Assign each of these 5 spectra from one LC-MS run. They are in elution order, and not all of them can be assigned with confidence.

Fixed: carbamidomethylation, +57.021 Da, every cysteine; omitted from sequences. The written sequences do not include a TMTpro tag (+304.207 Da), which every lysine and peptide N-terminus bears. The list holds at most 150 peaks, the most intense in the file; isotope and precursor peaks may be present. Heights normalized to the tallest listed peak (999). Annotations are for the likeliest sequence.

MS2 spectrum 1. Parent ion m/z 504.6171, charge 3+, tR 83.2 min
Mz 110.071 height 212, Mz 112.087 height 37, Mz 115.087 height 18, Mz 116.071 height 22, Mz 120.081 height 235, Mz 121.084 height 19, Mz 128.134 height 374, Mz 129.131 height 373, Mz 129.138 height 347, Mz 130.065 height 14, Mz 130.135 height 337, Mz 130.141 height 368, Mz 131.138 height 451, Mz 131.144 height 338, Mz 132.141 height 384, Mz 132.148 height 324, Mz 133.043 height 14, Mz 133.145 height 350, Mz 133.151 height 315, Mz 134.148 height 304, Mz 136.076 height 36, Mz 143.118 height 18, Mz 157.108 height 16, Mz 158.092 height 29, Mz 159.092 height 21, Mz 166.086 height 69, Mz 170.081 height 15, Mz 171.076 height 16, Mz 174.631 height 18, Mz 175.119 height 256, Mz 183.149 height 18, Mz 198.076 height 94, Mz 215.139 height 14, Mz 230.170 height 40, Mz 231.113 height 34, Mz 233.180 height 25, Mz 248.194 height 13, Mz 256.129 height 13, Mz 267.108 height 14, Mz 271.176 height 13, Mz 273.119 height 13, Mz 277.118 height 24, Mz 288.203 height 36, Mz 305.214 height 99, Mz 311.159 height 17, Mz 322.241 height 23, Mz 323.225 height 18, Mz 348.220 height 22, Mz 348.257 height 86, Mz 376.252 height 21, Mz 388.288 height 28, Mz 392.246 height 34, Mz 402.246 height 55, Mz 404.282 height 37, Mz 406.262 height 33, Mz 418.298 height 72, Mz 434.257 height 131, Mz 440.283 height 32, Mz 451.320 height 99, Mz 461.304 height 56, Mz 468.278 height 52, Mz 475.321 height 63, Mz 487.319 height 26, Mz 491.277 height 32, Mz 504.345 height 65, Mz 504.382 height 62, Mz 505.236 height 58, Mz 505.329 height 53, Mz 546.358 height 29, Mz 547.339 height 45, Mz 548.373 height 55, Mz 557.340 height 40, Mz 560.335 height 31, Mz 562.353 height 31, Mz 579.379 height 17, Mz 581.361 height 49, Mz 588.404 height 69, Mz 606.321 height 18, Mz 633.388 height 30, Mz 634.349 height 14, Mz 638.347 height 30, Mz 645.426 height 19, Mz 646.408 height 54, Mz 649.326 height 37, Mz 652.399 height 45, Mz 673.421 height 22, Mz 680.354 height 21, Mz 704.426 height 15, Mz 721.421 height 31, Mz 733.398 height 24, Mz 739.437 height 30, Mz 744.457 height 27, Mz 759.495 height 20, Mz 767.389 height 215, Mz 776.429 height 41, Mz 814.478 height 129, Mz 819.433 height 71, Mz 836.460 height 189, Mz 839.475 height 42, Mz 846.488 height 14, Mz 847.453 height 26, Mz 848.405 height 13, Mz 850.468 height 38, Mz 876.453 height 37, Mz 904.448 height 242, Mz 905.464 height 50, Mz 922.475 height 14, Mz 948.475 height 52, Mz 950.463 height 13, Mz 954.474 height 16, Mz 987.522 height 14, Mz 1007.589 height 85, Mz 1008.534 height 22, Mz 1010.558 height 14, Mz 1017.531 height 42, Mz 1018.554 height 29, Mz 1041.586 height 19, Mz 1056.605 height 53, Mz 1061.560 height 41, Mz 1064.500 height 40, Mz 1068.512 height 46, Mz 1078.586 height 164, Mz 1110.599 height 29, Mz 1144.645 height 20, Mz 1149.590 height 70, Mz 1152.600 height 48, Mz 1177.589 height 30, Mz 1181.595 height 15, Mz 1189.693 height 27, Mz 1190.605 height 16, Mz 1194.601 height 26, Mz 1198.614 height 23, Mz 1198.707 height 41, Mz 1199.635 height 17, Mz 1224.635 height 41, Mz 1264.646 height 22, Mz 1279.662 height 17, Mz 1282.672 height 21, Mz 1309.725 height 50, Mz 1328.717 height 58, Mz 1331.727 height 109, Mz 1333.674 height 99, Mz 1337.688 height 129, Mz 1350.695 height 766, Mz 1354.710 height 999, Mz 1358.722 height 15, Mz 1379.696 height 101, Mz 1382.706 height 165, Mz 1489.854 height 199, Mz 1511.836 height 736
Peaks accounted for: y1 +R 175.119, y2 +I 288.203, y3 +N 402.246, y7 836.460, y9 +IE 1078.586, b1 +E 434.257, b2 +I 547.339, b4 +EG 733.398, b5 +L 846.488, b7 +LE[Cation:Na] 1110.599, b8 +N 1224.635, y1-H2O 157.108, y1-NH3 158.092, y2-NH3 271.176, y5-NH3 649.326, y7-NH3 819.433, y8-NH3 948.475, y9-NH3 1061.560, a1 406.262, p 1511.836, imm. R-NH3 112.087, whole tag 305.214, reporter 128.134, reporter 129.131, reporter 129.138, reporter 130.135, reporter 130.141, reporter 131.138, reporter 131.144, reporter 132.141, reporter 132.148, reporter 133.145, reporter 133.151, reporter 134.148
ID: EIEGLLENIR plus a sodium ion in place of a proton (+21.982 Da), site not determined
Confidence: 0.40

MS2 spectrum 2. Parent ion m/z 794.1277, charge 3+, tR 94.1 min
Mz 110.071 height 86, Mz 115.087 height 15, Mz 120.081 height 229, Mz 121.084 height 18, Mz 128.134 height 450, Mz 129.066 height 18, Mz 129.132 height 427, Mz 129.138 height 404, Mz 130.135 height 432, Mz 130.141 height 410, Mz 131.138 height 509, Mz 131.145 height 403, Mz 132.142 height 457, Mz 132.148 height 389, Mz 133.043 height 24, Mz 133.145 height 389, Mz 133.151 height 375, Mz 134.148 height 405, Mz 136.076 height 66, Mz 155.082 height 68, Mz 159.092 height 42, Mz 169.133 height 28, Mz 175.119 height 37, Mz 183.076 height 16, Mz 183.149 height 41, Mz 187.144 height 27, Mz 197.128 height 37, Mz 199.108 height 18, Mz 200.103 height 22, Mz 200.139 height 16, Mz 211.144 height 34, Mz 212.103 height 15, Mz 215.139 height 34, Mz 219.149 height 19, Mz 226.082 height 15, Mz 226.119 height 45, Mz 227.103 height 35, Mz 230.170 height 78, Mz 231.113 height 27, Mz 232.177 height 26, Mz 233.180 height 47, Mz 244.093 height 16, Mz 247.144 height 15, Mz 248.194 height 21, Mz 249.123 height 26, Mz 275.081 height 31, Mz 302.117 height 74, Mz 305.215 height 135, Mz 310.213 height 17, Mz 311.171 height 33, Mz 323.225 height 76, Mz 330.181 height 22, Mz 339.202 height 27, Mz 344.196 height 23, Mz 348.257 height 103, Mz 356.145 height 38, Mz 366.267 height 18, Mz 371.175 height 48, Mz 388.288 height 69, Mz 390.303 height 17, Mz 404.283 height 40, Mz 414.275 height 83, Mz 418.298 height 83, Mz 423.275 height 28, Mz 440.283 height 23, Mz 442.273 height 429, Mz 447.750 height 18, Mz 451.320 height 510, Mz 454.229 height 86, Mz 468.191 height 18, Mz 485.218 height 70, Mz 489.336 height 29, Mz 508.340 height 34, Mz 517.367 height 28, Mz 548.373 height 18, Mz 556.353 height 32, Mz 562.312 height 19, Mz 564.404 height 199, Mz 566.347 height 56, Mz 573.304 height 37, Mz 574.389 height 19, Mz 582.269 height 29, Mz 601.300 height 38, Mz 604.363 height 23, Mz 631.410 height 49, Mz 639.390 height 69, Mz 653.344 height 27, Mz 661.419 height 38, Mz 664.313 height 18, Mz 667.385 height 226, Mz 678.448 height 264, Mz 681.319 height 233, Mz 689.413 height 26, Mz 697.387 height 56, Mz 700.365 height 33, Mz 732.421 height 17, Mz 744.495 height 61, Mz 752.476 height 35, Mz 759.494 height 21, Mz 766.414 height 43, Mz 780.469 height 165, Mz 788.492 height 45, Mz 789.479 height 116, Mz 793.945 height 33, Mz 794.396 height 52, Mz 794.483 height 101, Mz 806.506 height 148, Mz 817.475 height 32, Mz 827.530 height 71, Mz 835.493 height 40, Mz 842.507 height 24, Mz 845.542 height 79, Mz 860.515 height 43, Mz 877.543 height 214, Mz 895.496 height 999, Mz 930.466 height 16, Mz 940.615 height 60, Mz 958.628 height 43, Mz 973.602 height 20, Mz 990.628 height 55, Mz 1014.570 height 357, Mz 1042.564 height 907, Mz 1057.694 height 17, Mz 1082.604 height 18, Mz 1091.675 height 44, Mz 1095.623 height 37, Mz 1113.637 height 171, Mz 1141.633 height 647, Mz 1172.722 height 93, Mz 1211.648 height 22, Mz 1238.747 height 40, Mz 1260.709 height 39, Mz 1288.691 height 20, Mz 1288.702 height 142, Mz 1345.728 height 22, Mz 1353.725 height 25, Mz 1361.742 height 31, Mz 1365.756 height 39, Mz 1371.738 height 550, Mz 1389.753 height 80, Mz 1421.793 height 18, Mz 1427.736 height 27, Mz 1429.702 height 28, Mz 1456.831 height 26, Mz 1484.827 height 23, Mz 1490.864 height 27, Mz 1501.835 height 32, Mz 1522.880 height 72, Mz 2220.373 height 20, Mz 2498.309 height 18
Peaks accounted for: y1 +K 451.320, y2 +L 564.404, y3 +N 678.448, y4 +Q 806.506, y5 +A 877.543, y6 +L 990.628, y7 +T 1091.675, y8 +F 1238.747, b1 +H 442.273, b3 +PQ 667.385, b4 +L 780.469, b5 +D 895.496, b6 +F 1042.564, b7 +V 1141.633, b8 +F 1288.702, b9 +T 1389.753, y3-NH3 661.419, y4-H2O 788.492, y4-NH3 789.479, y5-NH3 860.515, y6-NH3 973.602, b7-H2O++ 562.312, b9-H2O 1371.738, b10-H2O 1484.827, a1 414.275, a3 639.390, a4 752.476, a6 1014.570, a7 1113.637, a8 1260.709, int. TL-CO 187.144, int. TL-H2O 197.128, int. AQ 200.103, int. TL 215.139, int. FV-CO 219.149, int. PQ 226.119, int. FT-H2O 231.113, int. FV 247.144, int. FT 249.123, int. PQL 339.202, int. PQLD 454.229, int. PQLDF 601.300, int. PQLDFV 700.365, imm. H 110.071, imm. F 120.081, whole tag 305.215, reporter 128.134, reporter 129.132, reporter 129.138, reporter 130.135, reporter 130.141, reporter 131.138, reporter 131.145, reporter 132.142, reporter 132.148, reporter 133.145, reporter 133.151, reporter 134.148, imm. F M+1 121.084
ID: HPQLDFVFTLAQNLK as its M+1 isotope
Confidence: 0.99

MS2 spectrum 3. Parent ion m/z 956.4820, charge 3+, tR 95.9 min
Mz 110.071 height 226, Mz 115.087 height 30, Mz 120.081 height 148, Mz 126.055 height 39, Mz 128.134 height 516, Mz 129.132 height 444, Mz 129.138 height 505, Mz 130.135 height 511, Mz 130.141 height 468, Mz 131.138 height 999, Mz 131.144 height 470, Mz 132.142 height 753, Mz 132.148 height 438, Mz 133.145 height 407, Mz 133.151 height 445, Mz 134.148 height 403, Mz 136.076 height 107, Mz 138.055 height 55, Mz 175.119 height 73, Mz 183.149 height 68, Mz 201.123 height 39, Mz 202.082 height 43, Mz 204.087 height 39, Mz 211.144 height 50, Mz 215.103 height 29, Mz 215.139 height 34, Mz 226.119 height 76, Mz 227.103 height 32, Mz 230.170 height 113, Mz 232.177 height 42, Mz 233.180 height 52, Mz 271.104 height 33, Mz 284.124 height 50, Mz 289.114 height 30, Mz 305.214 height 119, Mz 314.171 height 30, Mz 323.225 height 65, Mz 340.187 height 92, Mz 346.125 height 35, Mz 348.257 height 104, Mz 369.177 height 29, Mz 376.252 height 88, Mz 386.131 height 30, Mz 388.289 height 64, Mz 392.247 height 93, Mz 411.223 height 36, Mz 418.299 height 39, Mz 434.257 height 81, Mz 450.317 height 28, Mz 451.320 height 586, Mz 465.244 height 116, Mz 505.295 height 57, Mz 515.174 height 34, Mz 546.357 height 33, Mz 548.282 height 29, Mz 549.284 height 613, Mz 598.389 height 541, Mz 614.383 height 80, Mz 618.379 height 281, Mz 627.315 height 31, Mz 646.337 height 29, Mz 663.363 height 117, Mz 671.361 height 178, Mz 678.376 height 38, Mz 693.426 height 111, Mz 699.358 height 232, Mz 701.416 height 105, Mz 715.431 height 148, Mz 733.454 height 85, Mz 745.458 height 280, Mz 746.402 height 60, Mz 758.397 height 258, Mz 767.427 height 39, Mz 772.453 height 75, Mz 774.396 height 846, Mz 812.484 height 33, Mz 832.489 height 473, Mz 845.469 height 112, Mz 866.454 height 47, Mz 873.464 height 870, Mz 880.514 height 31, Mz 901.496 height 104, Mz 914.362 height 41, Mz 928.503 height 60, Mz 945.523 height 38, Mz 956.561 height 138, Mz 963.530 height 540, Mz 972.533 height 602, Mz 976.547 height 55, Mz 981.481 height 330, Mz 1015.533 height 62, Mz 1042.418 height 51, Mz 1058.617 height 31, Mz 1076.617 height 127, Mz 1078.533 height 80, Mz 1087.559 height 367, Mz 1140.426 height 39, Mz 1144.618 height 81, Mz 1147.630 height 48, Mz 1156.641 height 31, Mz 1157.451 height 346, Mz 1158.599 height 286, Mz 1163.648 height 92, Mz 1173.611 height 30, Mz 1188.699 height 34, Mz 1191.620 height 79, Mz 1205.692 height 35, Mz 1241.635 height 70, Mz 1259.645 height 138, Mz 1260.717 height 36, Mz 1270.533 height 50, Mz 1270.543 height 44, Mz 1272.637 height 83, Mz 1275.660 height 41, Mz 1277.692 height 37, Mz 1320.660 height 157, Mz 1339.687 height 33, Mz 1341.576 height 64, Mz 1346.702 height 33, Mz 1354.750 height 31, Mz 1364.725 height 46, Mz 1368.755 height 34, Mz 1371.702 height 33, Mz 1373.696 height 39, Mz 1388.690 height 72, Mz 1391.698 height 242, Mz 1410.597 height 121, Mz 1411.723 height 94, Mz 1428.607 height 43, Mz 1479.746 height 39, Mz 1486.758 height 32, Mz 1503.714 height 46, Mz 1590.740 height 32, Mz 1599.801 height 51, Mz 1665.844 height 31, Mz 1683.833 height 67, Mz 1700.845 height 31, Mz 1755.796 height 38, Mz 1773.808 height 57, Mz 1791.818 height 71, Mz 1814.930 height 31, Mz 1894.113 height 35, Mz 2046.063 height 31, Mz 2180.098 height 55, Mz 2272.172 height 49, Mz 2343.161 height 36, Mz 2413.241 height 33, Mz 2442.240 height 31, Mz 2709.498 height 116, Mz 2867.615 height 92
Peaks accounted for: y1 +K 451.320, y2 +F 598.389, y3 +F 745.458, y4 +S 832.489, y5 +M 963.530, y6 +I 1076.617, y7 +S 1163.648, y8 +N 1277.692, y9 +S 1364.725, y10 +N[Deamidated] 1479.746, b1 +E 434.257, b2 +D 549.284, b3 +P 646.337, b4 +Q 774.396, b5 +V 873.464, b6 +V 972.533, b7 +D 1087.559, b8 +A 1158.599, b9 +T 1259.645, b10 +E 1388.690, b11 +N[Deamidated] 1503.714, b12 +S 1590.740, b14 +NS 1791.818, y5-H2O 945.523, y9-H2O 1346.702, b9-H2O 1241.635, b14-H2O 1773.808, a4 746.402, a5 845.469, int. SI 201.123, int. SN 202.082, int. VD 215.103, int. PQ 226.119, int. SNS-H2O 271.104, int. SNS 289.114, int. VVD 314.171, int. TEN[Deamidated] 346.125, imm. F 120.081, whole tag 305.214, reporter 128.134, reporter 129.132, reporter 129.138, reporter 130.135, reporter 130.141, reporter 131.138, reporter 131.144, reporter 132.142, reporter 132.148, reporter 133.145, reporter 133.151, reporter 134.148
ID: EDPQVVDATEN[Deamidated]SNSIMSFFK
Confidence: 0.98

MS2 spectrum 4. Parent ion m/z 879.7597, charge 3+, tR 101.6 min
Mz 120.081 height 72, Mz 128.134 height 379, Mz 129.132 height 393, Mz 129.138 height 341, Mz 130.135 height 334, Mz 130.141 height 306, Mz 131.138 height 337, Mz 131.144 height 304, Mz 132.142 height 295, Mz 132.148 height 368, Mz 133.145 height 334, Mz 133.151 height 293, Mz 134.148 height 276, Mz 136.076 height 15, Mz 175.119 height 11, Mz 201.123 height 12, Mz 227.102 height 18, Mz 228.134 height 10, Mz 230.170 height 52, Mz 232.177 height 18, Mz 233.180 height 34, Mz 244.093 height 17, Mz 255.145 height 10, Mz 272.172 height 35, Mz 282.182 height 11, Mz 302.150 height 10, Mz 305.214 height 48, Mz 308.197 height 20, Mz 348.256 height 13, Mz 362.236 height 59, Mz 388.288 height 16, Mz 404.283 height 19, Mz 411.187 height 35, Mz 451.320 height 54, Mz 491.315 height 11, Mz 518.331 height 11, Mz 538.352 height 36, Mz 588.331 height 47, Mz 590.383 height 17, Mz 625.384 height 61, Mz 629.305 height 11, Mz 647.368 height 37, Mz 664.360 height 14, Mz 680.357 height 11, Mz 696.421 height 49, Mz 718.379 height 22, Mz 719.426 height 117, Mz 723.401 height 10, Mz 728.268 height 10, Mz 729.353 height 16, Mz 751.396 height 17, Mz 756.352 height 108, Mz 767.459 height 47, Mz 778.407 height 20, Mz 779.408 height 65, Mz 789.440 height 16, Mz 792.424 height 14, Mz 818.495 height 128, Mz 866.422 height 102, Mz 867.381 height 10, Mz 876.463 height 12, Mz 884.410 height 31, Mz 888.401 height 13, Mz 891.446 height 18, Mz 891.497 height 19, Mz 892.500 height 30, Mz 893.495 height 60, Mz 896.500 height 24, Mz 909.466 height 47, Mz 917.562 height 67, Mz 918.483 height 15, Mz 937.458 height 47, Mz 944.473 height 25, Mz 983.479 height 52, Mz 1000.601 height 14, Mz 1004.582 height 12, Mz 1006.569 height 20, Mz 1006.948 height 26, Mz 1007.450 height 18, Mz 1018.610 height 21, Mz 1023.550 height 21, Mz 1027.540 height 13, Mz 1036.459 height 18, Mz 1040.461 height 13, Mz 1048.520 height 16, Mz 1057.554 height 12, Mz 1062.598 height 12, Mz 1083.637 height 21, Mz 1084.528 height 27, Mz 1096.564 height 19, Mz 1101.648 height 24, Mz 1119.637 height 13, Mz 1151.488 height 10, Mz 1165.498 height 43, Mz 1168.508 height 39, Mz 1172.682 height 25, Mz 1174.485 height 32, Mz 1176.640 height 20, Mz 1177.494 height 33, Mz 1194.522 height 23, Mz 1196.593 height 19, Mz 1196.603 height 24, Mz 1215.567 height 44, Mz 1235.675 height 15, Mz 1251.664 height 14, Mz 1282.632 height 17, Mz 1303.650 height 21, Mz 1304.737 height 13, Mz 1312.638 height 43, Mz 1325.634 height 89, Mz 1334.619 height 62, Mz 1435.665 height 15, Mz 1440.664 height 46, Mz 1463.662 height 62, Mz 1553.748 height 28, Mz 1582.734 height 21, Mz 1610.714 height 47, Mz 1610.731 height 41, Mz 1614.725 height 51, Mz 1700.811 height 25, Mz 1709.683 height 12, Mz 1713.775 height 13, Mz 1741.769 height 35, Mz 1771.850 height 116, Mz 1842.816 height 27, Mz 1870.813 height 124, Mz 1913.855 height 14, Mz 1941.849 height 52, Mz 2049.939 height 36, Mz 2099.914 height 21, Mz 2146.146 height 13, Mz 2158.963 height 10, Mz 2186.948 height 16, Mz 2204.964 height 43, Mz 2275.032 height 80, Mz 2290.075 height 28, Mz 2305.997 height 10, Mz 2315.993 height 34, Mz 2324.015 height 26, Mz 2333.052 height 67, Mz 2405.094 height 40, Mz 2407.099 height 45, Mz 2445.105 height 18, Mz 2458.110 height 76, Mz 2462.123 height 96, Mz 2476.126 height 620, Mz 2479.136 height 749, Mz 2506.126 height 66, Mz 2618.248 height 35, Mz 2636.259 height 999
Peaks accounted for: y1 +K 451.320, y2 +S 538.352, y3 +S 625.384, y4 +A 696.421, y5 +A 767.459, y6 +E 896.500, y7 +M 1027.540, y9 +E[Cation:Na]F 1325.634, y10 +D 1440.664, y11 +L 1553.748, y12 +F 1700.811, y13 +A 1771.850, y15 +YD 2049.939, b1 +G 362.236, b3 +PE 588.331, b4 +Y 751.396, b5 +D 866.422, b6 +A 937.458, b7 +F 1084.528, b9 +LD 1312.638, b10 +E[Cation:Na] 1463.662, b11 +F 1610.731, b12 +M 1741.769, b13 +E 1870.813, b14 +A 1941.849, b16 +AS 2099.914, b17 +S 2186.948, a4 723.401, a6 909.466, a10 1435.665, a11 1582.734, a12 1713.775, a13 1842.816, a14 1913.855, a17 2158.963, imm. F 120.081, imm. Y 136.076, whole tag 305.214, reporter 128.134, reporter 129.132, reporter 129.138, reporter 130.135, reporter 130.141, reporter 131.138, reporter 131.144, reporter 132.142, reporter 132.148, reporter 133.145, reporter 133.151, reporter 134.148
ID: GPEYDAFLDEFMEAASSK with a sodium ion in place of a proton (+21.982 Da) (unlocalised)
Confidence: 0.90

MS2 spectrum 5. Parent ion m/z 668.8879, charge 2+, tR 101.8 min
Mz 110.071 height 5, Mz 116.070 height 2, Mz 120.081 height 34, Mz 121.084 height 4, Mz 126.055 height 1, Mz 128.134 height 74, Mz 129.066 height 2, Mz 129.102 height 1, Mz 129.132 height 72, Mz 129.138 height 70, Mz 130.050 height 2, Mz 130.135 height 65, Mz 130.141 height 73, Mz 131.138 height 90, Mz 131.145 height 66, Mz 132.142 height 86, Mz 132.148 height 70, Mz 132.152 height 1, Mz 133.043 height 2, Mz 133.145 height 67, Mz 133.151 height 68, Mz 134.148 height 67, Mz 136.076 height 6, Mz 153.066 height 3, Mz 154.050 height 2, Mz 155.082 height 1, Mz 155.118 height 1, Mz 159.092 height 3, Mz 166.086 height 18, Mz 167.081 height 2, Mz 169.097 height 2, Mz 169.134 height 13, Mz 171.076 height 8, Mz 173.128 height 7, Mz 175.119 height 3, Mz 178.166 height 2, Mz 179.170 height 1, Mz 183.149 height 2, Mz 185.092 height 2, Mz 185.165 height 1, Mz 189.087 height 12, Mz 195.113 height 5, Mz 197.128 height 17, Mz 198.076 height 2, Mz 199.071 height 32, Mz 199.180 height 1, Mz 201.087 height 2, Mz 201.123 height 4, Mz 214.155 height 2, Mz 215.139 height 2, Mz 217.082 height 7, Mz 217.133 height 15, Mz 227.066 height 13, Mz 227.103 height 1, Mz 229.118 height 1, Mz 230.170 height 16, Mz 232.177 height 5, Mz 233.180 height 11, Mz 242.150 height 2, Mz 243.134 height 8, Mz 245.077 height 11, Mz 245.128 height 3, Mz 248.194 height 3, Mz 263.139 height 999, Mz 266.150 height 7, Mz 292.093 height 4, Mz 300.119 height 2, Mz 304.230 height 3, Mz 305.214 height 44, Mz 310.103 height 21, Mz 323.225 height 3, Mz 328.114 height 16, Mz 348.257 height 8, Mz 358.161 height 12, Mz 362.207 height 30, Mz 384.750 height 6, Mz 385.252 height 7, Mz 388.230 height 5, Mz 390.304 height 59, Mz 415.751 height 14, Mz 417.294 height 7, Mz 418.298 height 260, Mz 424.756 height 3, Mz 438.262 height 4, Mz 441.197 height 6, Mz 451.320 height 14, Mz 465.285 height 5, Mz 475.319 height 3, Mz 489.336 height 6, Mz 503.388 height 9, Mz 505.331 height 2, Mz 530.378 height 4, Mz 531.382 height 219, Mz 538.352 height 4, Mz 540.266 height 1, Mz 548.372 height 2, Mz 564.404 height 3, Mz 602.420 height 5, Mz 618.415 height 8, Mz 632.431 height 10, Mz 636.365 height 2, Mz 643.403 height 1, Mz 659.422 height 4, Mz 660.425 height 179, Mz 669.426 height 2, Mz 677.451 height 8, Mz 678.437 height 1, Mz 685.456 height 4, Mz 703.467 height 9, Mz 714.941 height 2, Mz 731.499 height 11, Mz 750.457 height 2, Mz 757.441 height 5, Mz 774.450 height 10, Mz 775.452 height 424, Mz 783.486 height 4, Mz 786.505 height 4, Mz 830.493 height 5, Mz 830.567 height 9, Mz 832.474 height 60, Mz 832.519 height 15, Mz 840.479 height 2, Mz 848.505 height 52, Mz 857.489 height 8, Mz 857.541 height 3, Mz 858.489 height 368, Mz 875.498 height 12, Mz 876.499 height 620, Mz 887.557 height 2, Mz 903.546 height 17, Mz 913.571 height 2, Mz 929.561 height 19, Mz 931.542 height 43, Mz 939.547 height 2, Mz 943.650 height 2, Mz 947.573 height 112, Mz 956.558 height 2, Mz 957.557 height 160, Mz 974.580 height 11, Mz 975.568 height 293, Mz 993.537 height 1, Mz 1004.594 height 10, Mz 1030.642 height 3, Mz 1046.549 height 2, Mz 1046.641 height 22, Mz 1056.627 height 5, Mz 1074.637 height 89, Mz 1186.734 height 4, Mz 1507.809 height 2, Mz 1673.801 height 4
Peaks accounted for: y1 +F 166.086, y2 +P 263.139, y3 +V 362.207, b1 +I 418.298, b2 +I 531.382, b3 +E 660.425, b4 +D 775.452, b5 +T 876.499, b6 +V 975.568, b7 +V 1074.637, y2-H2O 245.128, b4-H2O 757.441, b5-H2O 858.489, b6-H2O 957.557, b7-H2O 1056.627, a1 390.304, a2 503.388, a3 632.431, a5 848.505, a6 947.573, a7 1046.641, int. VP-CO 169.134, int. TV-CO 173.128, int. DT-CO 189.087, int. VP 197.128, int. DT-H2O 199.071, int. TV 201.123, int. IE-CO 215.139, int. DT 217.082, int. ED-H2O 227.066, int. IE 243.134, int. ED 245.077, int. IED 358.161, imm. F 120.081, whole tag 305.214, reporter 128.134, reporter 129.132, reporter 129.138, reporter 130.135, reporter 130.141, reporter 131.138, reporter 131.145, reporter 132.142, reporter 132.148, reporter 132.152, reporter 133.145, reporter 133.151, reporter 134.148, imm. F M+1 121.084
ID: IIEDTVVPF
Confidence: 0.99

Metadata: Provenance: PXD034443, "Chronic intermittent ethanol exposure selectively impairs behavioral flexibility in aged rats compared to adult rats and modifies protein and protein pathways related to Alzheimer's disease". This sample is of Rattus norvegicus origin. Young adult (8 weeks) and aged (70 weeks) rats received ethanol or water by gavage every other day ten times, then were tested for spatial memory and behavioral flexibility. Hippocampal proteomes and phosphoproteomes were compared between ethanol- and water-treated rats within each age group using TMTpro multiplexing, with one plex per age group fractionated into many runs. Sample details: material: hippocampus; time: aged (70 weeks old at start); tmt mix: ethanol gavage and water gavage rats; fraction: 22. Proteolysis: trypsin. Instrument: Q Exactive HF.